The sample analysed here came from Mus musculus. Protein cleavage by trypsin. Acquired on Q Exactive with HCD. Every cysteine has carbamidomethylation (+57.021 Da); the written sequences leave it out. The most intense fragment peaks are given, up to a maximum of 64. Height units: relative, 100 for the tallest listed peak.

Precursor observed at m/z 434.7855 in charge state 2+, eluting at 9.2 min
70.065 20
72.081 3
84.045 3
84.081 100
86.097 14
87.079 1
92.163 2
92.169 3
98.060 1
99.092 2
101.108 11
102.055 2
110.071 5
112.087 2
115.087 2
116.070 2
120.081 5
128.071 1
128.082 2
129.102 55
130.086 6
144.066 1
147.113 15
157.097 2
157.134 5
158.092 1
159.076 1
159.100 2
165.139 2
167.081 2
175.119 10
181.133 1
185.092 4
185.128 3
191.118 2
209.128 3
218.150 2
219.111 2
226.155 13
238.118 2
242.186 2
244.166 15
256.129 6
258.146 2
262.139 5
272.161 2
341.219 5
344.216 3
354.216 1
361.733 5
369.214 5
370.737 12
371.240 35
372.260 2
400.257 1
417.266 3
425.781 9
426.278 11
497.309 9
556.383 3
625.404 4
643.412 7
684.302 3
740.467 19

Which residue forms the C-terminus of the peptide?
It is lysine (K).

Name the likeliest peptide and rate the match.
KPSALKPK
P(correct): 0.99

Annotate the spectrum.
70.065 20 P immonium
72.081 3 ?
84.045 3 ?
84.081 100 K-NH3 immonium
86.097 14 L/I immonium
87.079 1 ?
92.163 2 ?
92.169 3 ?
98.060 1 ?
99.092 2 ?
101.108 11 a(1)
102.055 2 ?
110.071 5 ?
112.087 2 ?
115.087 2 ?
116.070 2 ?
120.081 5 ?
128.071 1 ?
128.082 2 ?
129.102 55 y(1)-H2O
130.086 6 y(1)-NH3
144.066 1 ?
147.113 15 y(1)
157.097 2 ?
157.134 5 ?
158.092 1 ?
159.076 1 ?
159.100 2 ?
165.139 2 ?
167.081 2 ?
175.119 10 ?
181.133 1 ?
185.092 4 ?
185.128 3 ?
191.118 2 ?
209.128 3 b(2)-NH3
218.150 2 ?
219.111 2 ?
226.155 13 b(2)
238.118 2 int. PSA-H2O
242.186 2 ?
244.166 15 y(2)
256.129 6 int. PSA
258.146 2 ?
262.139 5 ?
272.161 2 int. SAL
341.219 5 ?
344.216 3 ?
354.216 1 ?
361.733 5 b(7)++
369.214 5 int. PSAL
370.737 12 y(7)++
371.240 35 ?
372.260 2 y(3)
400.257 1 int. SALK
417.266 3 ?
425.781 9 precursor-H2O++
426.278 11 ?
497.309 9 b(5)
556.383 3 y(5)
625.404 4 b(6)
643.412 7 y(6)
684.302 3 ?
740.467 19 y(7)